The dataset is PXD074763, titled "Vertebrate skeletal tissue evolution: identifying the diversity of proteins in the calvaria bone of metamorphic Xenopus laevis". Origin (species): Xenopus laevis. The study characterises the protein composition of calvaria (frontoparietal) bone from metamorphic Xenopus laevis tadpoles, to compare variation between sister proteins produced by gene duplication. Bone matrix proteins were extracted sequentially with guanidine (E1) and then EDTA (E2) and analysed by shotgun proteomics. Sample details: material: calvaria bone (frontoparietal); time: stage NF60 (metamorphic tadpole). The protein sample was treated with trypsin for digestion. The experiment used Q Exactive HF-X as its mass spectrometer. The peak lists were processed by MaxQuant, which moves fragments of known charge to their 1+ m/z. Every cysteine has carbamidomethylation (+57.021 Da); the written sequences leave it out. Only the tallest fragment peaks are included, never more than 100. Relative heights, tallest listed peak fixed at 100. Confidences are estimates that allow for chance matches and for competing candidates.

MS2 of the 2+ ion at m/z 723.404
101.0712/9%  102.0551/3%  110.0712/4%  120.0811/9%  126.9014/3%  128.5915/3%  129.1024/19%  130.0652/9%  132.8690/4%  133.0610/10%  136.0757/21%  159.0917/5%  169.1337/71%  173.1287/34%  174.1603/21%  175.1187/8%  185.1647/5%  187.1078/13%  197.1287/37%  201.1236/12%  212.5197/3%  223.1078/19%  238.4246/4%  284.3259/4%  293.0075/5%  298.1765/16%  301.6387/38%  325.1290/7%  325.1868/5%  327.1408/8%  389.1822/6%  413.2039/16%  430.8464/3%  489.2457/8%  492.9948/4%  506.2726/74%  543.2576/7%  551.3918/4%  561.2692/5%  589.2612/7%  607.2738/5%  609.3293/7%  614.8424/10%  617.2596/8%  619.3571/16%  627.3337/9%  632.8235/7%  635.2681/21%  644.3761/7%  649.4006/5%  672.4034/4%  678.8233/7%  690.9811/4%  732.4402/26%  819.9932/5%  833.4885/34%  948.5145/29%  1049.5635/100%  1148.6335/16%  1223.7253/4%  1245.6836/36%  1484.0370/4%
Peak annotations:
175.1187: y1+ +R
506.2726: y4+ +PSF
619.3571: y5+ +I
732.4402: y6+ +L
833.4885: y7+ +T
948.5145: y8+ +D
1049.5635: y9+ +T
1148.6335: y10+ +V
1245.6836: y11+ +P
201.1236: b2+ +SL
298.1765: b3+ +P
489.2457: y4-NH3+
173.1287: a2+
169.1337: internal PV-CO
197.1287: internal PV
413.2039: internal PVTD
627.3337: internal PVTDTL
120.0811: immonium F
Peptide: SLPVTDTLIPSFR (very strong)
Molecular formula: C66H108N16O20
Theoretical neutral mass: 1444.7926 Da
Matched intensity: 61%
Backbone bonds with an ion: 9 of 12
Source protein: Complement C3 (c3.L, A0A1L8H349)
Position in protein: 511-523
Protein's organism: Xenopus laevis
Observed mass: 1444.793 Da
Peptide ends: one end was not made by the enzyme
Order taken from the database: S1-L2, P10-F12